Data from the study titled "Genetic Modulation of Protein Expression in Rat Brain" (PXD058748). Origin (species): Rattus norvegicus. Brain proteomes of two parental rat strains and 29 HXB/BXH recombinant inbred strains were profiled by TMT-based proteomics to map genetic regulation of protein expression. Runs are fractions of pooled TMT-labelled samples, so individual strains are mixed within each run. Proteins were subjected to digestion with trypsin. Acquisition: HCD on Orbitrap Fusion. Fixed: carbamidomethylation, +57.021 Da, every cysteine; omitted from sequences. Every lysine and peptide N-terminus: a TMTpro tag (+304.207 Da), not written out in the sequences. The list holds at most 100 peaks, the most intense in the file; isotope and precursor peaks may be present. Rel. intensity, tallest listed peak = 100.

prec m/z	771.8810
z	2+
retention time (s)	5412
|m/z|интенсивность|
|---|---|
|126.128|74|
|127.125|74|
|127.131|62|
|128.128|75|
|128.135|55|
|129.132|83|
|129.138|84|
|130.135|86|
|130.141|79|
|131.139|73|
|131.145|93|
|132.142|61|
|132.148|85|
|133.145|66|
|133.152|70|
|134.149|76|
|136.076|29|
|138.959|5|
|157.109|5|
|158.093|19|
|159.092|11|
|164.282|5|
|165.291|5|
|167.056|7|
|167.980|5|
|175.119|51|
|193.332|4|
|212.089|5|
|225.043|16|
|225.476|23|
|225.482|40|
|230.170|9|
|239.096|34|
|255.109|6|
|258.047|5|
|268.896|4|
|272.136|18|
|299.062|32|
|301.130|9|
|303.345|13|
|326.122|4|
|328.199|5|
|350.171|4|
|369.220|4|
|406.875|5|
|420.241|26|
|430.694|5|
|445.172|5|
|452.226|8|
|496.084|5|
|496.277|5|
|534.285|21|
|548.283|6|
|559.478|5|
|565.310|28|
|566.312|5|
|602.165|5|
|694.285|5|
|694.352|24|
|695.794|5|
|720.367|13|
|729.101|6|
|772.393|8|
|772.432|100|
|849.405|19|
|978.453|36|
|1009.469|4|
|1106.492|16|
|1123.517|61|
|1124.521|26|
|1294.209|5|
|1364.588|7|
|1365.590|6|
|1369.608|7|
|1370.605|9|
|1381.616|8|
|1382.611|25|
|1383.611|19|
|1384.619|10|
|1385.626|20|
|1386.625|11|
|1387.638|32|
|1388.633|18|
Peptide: DNWEELYNR
Match probability: 99%
Mods: only the fixed ones
Chemical formula: C62[13C]7H100N16[15N]2O22
Intensity explained: 74%
Organism: Rattus norvegicus
Neutral mass: 1541.747 Da
Assigned peaks: {"126.128": "reporter ion", "127.125": "reporter ion", "127.131": "reporter ion", "128.128": "reporter ion", "128.135": "reporter ion", "129.132": "reporter ion", "129.138": "reporter ion", "130.135": "reporter ion", "130.141": "reporter ion", "131.139": "reporter ion", "131.145": "reporter ion", "132.142": "reporter ion", "132.148": "reporter ion", "133.145": "reporter ion", "133.152": "reporter ion", "134.149": "reporter ion", "136.076": "Imm-Y", "157.109": "y1-H2O", "158.093": "y1-NH3", "159.092": "Imm-W", "175.119": "y1", "272.136": "y2-NH3", "301.130": "internal NW", "420.241": "b1", "445.172": "internal WEE", "452.226": "y3", "534.285": "b2", "548.283": "y4-NH3", "565.310": "y4", "566.312": "y4 isotope", "694.352": "y5", "720.367": "b3", "849.405": "b4", "978.453": "b5", "1009.469": "y7", "1106.492": "y8-NH3", "1123.517": "y8", "1124.521": "y8 isotope"}